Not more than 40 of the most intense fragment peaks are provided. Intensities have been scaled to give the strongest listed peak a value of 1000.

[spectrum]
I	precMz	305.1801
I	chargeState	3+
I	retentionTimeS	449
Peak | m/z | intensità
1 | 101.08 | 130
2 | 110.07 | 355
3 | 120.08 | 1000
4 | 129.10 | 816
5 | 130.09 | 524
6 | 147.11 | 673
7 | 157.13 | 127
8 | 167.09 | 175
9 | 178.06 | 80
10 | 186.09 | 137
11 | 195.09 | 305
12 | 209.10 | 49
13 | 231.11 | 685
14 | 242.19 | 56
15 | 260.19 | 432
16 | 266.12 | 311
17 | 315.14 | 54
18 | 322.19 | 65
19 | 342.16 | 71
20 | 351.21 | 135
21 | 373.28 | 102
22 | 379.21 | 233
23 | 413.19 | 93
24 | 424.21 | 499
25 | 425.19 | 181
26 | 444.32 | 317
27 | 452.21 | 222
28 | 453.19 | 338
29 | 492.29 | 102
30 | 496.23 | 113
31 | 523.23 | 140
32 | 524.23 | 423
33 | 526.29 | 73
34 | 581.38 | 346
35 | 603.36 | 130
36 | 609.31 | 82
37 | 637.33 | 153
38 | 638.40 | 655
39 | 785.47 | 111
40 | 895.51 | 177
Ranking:
- QFGHAILK: 0.99
Precursor error: +0.4 ppm | Intensity explained: 68% | Bonds covered: 6 of 7 | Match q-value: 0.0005 | Neutral mass: 912.518 Da
Assignments: 147.11 (y1), 373.28 (y3), 444.32 (y4), 581.38 (y5), 638.40 (y6), 785.47 (y7), 129.10 (y1-H2O), 130.09 (y1-NH3), 242.19 (y2-H2O), 315.14 (b3-H2O), 452.21 (b4-H2O), 453.19 (b4-NH3), 524.23 (b5-NH3), 167.09 (internal-GH-CO), 195.09 (internal-GH), 209.10 (internal-HA), 266.12 (internal-GHA), 322.19 (internal-HAI), 342.16 (internal-FGH), 379.21 (internal-GHAI), 413.19 (internal-FGHA), 110.07 (Imm-H), 120.08 (Imm-F)

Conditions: Digestion of the proteins employed trypsin.